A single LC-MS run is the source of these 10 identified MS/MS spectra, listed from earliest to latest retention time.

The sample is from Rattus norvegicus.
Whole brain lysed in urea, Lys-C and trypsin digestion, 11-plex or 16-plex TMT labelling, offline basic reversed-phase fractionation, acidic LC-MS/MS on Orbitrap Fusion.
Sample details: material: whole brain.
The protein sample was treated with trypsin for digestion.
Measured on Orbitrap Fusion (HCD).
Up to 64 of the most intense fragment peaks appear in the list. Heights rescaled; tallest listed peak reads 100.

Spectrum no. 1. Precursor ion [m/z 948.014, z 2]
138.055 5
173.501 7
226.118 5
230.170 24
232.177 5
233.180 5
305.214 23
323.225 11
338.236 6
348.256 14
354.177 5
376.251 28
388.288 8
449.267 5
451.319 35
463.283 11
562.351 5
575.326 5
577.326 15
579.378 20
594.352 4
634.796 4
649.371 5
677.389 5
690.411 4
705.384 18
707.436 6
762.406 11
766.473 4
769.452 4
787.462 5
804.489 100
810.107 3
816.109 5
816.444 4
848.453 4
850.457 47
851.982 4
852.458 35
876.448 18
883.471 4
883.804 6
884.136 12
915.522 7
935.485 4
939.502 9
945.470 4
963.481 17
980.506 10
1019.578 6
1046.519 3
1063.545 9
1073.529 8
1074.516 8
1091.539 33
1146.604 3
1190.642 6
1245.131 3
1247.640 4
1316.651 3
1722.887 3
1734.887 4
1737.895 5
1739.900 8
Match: [+304.2071]-ASNQGNSQPQQK[+304.2071]
Confidence in the match: 99%
From protein: Rap guanine nucleotide exchange factor 4 (Rapgef4, D3KR63)
Location: 486-497
Protein's organism: Rattus norvegicus
Peak labels:
y4 804.49
y1 451.32
b8 1091.54
b1 376.25
tag ion 305.21
y2 579.38
b4 705.38
b6 876.45
b7 963.48
b3 577.33
a1 348.26
b2 463.28
b5 762.41
a8 1063.55
p-NH3²⁺ 939.50
b8-H2O 1073.53
b8-NH3 1074.52
y5-NH3 915.52
y3 707.44
y8 1190.64
y6 1019.58
y4-NH3 787.46
y2-NH3 562.35
internal QPQ 354.18
a4 677.39
internal QP 226.12
a6 848.45
y3-NH3 690.41
a7 935.49
b7-H2O 945.47
b10 1316.65

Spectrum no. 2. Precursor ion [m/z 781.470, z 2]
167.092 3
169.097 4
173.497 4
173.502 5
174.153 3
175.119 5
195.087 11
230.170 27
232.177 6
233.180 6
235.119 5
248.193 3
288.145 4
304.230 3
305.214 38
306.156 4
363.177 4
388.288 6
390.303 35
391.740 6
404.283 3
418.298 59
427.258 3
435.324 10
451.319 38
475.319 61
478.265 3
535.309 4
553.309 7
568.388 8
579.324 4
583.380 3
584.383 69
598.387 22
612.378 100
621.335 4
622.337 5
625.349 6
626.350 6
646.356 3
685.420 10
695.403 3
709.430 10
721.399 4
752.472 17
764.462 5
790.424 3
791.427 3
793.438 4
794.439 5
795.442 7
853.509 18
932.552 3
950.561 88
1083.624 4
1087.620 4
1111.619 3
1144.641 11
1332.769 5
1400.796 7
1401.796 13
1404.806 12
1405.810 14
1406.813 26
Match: [+304.2071]-IGHPAPSFK[+304.2071]
Confidence in the match: 99%
Peak labels:
b3 612.38
y6 950.56
a3 584.38
b2 475.32
b1 418.30
y1 451.32
tag ion 305.21
a1 390.30
y2 598.39
y5 853.51
y8 1144.64
internal GH 195.09
y3 685.42
b4 709.43
y4²⁺ 391.74
y4-H2O 764.46
internal HP 235.12
internal GHPA 363.18
a8 1083.62
internal PA 169.10
y7 1087.62
y7-H2O²⁺ 535.31
internal HPA 306.16
y6-H2O 932.55
b8 1111.62
y5²⁺ 427.26
internal GH-CO 167.09

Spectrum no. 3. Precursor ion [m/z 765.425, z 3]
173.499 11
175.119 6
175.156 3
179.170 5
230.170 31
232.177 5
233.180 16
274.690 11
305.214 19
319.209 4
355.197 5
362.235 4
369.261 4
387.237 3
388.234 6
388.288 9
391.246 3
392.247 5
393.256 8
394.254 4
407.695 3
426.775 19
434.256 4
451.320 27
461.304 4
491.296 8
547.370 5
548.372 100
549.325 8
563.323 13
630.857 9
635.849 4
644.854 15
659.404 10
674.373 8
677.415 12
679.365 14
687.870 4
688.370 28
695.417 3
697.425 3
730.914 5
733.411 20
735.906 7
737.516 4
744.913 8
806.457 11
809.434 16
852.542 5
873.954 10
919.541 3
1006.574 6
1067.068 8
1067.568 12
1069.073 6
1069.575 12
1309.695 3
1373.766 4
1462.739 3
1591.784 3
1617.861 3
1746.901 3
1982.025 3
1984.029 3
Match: [+304.2071]-K[+304.2071]DEGSYSLEEPK[+304.2071]
Confidence in the match: 99%
From protein: Syndecan-1 (Sdc1, P26260)
Location: 284-295
Protein's organism: Rattus norvegicus
Peak labels:
y2 548.37
b7²⁺ 688.37
y1 451.32
tag ion 305.21
b2²⁺ 426.78
b9²⁺ 809.43
b6²⁺ 644.85
b7-H2O²⁺ 679.37
b5²⁺ 563.32
y3 677.42
y4 806.46
y2²⁺ 274.69
y3-H2O 659.40
b10²⁺ 873.95
b8²⁺ 744.91
b3²⁺ 491.30
b8-H2O²⁺ 735.91
y6 1006.57
b2 852.54
b1²⁺ 369.26
b6-H2O²⁺ 635.85
b1 737.52
y5 919.54
b10 1746.90
b9 1617.86

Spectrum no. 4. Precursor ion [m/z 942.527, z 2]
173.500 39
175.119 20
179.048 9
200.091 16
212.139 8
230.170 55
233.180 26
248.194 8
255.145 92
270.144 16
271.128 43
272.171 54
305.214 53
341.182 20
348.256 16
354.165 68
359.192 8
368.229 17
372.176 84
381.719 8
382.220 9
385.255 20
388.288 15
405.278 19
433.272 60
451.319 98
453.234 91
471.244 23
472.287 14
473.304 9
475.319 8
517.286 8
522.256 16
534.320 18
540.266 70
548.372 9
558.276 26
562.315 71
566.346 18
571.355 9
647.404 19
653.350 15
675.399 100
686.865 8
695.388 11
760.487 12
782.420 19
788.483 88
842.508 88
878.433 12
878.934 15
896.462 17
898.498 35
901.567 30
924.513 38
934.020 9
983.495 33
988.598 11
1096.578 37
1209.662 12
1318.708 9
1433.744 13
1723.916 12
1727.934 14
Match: [+304.2071]-QELILSNSEDK[+304.2071]
Confidence in the match: 99%
Peak labels:
b3 675.40
y1 451.32
b4 788.48
b2 562.32
b1 433.27
tag ion 305.21
y7 1096.58
y6 983.50
b5 901.57
a3 647.40
y4 782.42
a1 405.28
y2 566.35
a2 534.32
y5 896.46
b10 1433.74
a4 760.49
y8 1209.66
b6 988.60
y3 695.39
b9 1318.71
p-NH3²⁺ 934.02

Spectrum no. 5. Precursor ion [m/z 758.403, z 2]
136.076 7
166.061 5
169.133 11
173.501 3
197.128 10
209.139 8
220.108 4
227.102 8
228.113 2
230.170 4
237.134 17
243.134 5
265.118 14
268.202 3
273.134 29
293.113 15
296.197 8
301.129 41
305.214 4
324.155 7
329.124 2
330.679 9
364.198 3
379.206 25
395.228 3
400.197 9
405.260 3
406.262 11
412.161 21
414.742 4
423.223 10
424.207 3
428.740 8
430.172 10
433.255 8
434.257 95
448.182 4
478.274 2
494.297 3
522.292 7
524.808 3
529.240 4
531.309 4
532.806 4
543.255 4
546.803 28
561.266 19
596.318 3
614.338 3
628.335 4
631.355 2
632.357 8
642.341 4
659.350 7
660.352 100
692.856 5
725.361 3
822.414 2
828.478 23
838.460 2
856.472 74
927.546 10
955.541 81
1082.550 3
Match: [+304.2071]-EPEPVVHYEI
Confidence in the match: 99%
Peak labels:
b3 660.35
b1 434.26
b6 955.54
b5 856.47
internal HY 301.13
internal HY-CO 273.13
b7²⁺ 546.80
a5 828.48
internal HYE-H2O 412.16
y4 561.27
internal VH 237.13
internal YE 293.11
internal YE-CO 265.12
a1 406.26
internal PV-CO 169.13
internal PEPV 423.22
internal PV 197.13
a6 927.55
internal HYE 430.17
internal VHY 400.20
internal PVV 296.20
a3 632.36
internal PE 227.10
internal PVVH 433.26
internal VH-CO 209.14
imm Y 136.08
internal PEP 324.16
internal PEPVV 522.29
internal PEPVVH 659.35
y2-H2O 243.13
b9²⁺ 692.86
tag ion 305.21
y4-H2O 543.26
b8²⁺ 628.34
internal VHYE 529.24
b3-H2O 642.34
b2 531.31
y9 1082.55
internal PVVHYE 725.36
internal PVVHY 596.32
y3 424.21
b5-H2O 838.46

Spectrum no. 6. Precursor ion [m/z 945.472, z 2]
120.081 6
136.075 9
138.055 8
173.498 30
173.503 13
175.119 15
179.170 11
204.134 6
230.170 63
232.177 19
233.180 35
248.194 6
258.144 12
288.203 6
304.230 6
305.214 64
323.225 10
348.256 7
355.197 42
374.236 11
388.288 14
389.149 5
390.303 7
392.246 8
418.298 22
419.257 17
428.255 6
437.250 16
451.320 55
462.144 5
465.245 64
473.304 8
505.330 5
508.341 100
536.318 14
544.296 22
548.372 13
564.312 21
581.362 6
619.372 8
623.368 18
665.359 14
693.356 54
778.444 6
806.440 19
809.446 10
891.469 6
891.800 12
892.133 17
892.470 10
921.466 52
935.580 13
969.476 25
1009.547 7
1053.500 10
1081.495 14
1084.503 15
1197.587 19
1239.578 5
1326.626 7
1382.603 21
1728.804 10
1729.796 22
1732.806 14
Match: [+304.2071]-C[+57.0215]VELDC[+57.0215]WDGK[+304.2071]
Confidence in the match: 99%
Peak labels:
y2 508.34
tag ion 305.21
b1 465.25
y1 451.32
b3 693.36
b5 921.47
y5 969.48
b2 564.31
b8 1382.60
b4 806.44
y7 1197.59
y3 623.37
a1 437.25
y6 1084.50
a3 665.36
b6 1081.50
a2 536.32
a6 1053.50
y4 809.45
y8 1326.63
a4 778.44
internal DC[+57.0215]W 462.14
internal LDC[+57.0215] 389.15

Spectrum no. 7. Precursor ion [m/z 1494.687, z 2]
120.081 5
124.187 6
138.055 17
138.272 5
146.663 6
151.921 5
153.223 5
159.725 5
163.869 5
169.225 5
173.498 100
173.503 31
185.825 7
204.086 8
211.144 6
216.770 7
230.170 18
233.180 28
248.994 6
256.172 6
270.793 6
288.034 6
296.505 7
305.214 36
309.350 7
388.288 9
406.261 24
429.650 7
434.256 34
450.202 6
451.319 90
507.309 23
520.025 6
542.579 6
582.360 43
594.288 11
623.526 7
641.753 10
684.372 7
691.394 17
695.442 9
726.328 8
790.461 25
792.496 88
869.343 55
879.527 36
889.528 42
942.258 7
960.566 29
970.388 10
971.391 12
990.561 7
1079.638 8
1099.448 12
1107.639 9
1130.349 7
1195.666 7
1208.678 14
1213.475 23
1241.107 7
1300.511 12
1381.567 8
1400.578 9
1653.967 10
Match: [+304.2071]-EC[+57.0215]C[+57.0215]DTQDSVSC[+57.0215]FSTQSPLMK[+304.2071]
Confidence in the match: 99%
From protein: Vitamin D-binding protein (Gc, P04276)
Location: 374-393
Protein's organism: Rattus norvegicus
Peak labels:
y1 451.32
y4 792.50
b4 869.34
y2 582.36
tag ion 305.21
y5 879.53
b1 434.26
a1 406.26
b7 1213.48
b8 1300.51
b2 594.29
b5 970.39
y3 695.44
a3 726.33
b9-H2O 1381.57
y8 1195.67
y6-NH3 990.56
internal PL 211.14
imm F 120.08

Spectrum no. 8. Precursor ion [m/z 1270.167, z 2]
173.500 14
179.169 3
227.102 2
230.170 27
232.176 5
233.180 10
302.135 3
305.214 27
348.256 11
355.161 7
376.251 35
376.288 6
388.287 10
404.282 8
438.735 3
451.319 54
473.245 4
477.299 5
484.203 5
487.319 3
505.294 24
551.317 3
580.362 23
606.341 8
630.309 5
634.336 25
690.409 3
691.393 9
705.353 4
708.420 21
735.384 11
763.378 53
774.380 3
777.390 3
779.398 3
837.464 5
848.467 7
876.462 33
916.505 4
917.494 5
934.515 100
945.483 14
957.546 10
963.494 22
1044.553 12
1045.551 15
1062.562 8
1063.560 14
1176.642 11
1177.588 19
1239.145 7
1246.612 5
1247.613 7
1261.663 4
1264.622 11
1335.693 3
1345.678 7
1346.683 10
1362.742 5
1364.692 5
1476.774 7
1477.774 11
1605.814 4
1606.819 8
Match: [+304.2071]-AEEELSVDSVLEPEQEK[+304.2071]
Confidence in the match: 99%
Peak labels:
y5 934.52
y1 451.32
b4 763.38
b1 376.25
b5 876.46
tag ion 305.21
b3 634.34
b2 505.29
y2 580.36
b6 963.49
y3 708.42
b8 1177.59
y6-H2O 1045.55
y6 1063.56
b6-H2O 945.48
b7-H2O 1044.55
a1 348.26
a4 735.38
y10 1477.77
y7 1176.64
b9 1264.62
b10-H2O+i 1346.68
y3-NH3 691.39
a3 606.34
b7 1062.56
b10-H2O 1345.68
internal PEQ 355.16
a5 848.47
b9-H2O+i 1247.61
b11 1476.77
b9-H2O 1246.61
internal EPEQ 484.20
a2 477.30
y4 837.46
y9 1362.74
y5-NH3 917.49
y5-H2O 916.51
p-NH3²⁺ 1261.66
b12 1605.81
y3-H2O 690.41
internal SVD 302.14
internal EP 227.10

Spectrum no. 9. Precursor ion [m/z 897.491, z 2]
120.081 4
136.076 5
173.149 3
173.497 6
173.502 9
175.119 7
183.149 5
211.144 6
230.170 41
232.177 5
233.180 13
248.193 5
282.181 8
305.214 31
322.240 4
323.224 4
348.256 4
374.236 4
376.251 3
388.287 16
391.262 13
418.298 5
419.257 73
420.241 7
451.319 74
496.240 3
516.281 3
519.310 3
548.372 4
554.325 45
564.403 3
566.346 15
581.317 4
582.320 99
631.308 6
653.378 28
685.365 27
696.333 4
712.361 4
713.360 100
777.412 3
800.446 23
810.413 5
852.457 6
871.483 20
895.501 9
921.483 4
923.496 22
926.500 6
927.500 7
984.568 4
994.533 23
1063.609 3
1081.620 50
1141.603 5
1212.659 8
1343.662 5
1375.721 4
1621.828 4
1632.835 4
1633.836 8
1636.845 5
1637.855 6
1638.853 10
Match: [+304.2071]-NYMPLAFSDK[+304.2071]
Confidence in the match: 99%
Peak labels:
b3 713.36
b2 582.32
y1 451.32
b1 419.26
y7 1081.62
a2 554.33
tag ion 305.21
y3 653.38
a3 685.37
y4 800.45
b6 994.53
b5 923.50
y5 871.48
y2 566.35
a1 391.26
a5 895.50
internal PLA 282.18
y8 1212.66
internal PL 211.14
internal PLAFSD 631.31
b4 810.41
b7 1141.60
b9 1343.66
internal PL-CO 183.15
imm Y 136.08
b3-NH3 696.33
imm F 120.08
y6 984.57
y9 1375.72
y7-H2O 1063.61
internal PLAFS 516.28

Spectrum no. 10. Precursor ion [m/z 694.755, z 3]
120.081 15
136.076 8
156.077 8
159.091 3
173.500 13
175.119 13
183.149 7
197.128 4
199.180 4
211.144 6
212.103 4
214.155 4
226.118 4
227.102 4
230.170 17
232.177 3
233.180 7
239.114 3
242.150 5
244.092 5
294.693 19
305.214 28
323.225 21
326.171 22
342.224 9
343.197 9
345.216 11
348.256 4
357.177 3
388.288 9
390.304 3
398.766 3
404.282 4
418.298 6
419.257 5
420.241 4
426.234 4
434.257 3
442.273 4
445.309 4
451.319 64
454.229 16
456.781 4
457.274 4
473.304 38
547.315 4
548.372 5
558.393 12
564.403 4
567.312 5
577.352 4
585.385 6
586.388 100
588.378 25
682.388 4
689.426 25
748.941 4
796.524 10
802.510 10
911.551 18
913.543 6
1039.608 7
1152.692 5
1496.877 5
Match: [+304.2071]-PALPLDQLQITHK[+304.2071]
Confidence in the match: 99%
From protein: Activating signal cointegrator 1 complex subunit 2 (Ascc2, A0A8I6ANY1)
Location: 2-14
Protein's organism: Rattus norvegicus
Peak labels:
b3 586.39
y1 451.32
b2 473.30
tag ion 305.21
y3 689.43
y2 588.38
internal PLD 326.17
y2²⁺ 294.69
b6 911.55
internal PLDQ 454.23
a3 558.39
y3²⁺ 345.22
y4 802.51
b5 796.52
internal QIT 343.20
internal LP-CO 183.15
b7 1039.61
internal LP 211.14
y5-NH3 913.54
b8 1152.69
internal PLDQL 567.31
internal DQ 244.09
y10 1496.88
internal QL 242.15
a2 445.31
internal QL-CO 214.16
y5-NH3²⁺ 457.27
y7-H2O²⁺ 577.35
y5-H2O²⁺ 456.78
y10²⁺ 748.94
internal TH 239.11
internal LDQ 357.18